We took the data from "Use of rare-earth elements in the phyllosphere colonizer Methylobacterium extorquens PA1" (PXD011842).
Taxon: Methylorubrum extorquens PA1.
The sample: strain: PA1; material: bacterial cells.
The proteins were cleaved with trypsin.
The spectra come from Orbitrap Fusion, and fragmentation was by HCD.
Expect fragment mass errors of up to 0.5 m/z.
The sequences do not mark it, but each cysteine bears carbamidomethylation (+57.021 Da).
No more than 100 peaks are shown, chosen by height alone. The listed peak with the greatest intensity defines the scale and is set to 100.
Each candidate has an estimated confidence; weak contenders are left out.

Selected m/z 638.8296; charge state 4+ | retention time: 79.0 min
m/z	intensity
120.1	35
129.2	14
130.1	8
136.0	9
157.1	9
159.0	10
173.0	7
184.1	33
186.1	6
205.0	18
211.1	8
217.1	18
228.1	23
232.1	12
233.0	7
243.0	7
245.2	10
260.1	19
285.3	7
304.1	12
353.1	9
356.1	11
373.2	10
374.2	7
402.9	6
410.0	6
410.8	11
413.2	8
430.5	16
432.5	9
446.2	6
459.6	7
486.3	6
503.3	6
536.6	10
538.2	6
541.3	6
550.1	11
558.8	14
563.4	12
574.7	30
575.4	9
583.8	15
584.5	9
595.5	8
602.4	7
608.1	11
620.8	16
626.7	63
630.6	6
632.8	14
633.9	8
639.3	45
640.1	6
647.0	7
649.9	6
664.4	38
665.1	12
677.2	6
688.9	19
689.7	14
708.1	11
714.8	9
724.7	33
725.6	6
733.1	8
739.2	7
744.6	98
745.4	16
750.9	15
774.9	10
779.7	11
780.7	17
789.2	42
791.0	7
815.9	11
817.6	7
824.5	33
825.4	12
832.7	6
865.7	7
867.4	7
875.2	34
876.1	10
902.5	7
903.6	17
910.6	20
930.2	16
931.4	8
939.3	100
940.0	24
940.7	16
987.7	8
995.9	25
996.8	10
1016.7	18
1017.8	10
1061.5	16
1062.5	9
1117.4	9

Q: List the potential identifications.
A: FGVQMIGATAEAIDKAEDRNLFR (almost certain, 99%)

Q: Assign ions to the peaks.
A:
120.1,F immonium
157.1,y1-H2O
205.0,b2
304.1,b3
410.8,y6++
550.1,y14+++
563.4,b5
574.7,y9++
583.8,y15+++
626.7,y17+++
664.4,y18+++
688.9,y11++
724.7,y12++
744.6,b21+++
789.2,y13++
824.5,y14++
875.2,y15++
910.6,y16++
931.4,y7-H2O
939.3,y17++
995.9,y18++
1061.5,y19++

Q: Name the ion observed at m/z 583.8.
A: What appears at m/z 583.8 is y15+++, namely the last 15 residues (TAEAIDKAEDRNLFR), charge 3+.